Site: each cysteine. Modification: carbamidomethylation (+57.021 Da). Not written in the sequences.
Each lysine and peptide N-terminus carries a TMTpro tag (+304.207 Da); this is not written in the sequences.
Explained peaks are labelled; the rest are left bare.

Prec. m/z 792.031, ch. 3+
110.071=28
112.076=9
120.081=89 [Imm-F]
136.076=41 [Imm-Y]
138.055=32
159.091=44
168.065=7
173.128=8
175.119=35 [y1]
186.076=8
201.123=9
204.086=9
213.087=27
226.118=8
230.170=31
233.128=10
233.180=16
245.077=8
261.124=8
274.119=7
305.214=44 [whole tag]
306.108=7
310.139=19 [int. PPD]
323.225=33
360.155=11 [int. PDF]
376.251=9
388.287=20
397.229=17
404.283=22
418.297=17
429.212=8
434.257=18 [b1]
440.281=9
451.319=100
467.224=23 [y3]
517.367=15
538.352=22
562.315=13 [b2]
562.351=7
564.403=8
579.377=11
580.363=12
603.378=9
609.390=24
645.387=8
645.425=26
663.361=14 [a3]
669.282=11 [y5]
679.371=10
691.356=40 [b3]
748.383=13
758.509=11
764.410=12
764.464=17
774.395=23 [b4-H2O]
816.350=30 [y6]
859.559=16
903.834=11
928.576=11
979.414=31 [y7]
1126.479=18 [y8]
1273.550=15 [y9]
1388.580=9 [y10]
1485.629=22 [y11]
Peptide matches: {"EQETPPDFFYFSDYER": "99%"}
Monoisotopic mass: 2373.0762 Da; Intensity explained: 40%; Cleavages seen: 12 of 15; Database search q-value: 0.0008; Organism: Homo sapiens; Precursor neutral mass: 2373.071 Da; Order not shown by the fragments: T4-P5, S12-D13, Y14-E15

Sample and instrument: Sample origin: Homo sapiens. Peptides were produced with trypsin as the protease. Mass spectrometer: Orbitrap Exploris 480. Fragmentation method: HCD.